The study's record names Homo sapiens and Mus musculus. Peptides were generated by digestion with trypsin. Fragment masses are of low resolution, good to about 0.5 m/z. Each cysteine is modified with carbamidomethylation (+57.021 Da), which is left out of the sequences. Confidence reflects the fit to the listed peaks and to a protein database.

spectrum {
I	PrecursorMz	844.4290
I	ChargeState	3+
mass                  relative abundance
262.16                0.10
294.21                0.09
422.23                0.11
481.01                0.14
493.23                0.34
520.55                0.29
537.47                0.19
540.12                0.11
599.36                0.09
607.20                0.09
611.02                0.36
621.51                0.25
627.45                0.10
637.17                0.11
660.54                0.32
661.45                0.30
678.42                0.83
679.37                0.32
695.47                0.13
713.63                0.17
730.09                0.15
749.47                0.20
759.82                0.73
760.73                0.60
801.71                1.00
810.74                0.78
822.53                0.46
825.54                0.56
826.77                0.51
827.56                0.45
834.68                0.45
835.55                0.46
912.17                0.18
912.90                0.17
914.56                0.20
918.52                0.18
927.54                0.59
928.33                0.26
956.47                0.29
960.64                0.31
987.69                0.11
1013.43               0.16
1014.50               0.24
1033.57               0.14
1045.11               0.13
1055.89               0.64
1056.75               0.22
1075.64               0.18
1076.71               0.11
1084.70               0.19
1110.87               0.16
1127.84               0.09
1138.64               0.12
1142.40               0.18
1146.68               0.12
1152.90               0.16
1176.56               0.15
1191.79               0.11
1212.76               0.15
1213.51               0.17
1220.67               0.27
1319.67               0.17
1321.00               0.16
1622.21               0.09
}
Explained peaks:
mz,ion
262.16,y2
294.21,b2
422.23,y3
481.01,b8++
493.23,y4
537.47,b9++
607.20,y11++
611.02,b10++
621.51,y5
660.54,b11++
678.42,y6
679.37,y6 13C
730.09,y13++
759.82,b13++
801.71,b14-H2O++
810.74,b14++
927.54,b16++
956.47,b17++
960.64,b8
1013.43,y9
1055.89,b19++
1084.70,y10
1110.87,y20-H2O++
1176.56,y21++
1212.76,y11
1220.67,b10
1319.67,b11
Candidate: [+43.0058]-HLPPPLYVLFVQATAYGQACDK (75%)